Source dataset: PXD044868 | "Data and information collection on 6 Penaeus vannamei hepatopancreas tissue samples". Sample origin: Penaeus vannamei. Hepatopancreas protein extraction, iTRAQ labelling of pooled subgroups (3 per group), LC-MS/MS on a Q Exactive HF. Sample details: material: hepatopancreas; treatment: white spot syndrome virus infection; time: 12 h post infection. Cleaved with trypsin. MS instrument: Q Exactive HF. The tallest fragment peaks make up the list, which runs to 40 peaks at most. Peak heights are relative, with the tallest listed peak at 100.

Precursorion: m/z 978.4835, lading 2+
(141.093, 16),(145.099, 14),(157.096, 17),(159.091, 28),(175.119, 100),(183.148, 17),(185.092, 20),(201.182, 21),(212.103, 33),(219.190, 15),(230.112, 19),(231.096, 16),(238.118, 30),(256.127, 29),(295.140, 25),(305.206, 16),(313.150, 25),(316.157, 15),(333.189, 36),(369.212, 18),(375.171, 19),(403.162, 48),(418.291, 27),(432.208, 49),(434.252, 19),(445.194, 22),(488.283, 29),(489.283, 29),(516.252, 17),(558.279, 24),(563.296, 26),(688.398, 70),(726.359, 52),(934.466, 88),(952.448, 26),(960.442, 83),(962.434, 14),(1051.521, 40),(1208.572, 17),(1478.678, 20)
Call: (itraq8)-EEYPEVWVTSPSQT
Estimated confidence: highly likely, 90%
Modifications: an iTRAQ 8-plex tag on the N-terminus; Molecular formula: C81[13C]7H130N19[15N]O30; Mass error: +2.9 ppm; Observed mass: 1954.952 Da; Termini: one end was not made by the enzyme; Stretches of unproven order: P4-E5, W7-S10, P11-T14
Identified fragments: {"b3": 726.359, "y4": 432.208, "b6": 1051.521, "imm W": 159.091, "b5": 952.448, "b2": 563.296, "internal PSQ": 313.150, "internal PSQ-H2O": 295.140, "b1": 434.252, "y2-H2O": 230.112, "y2-NH3": 231.096}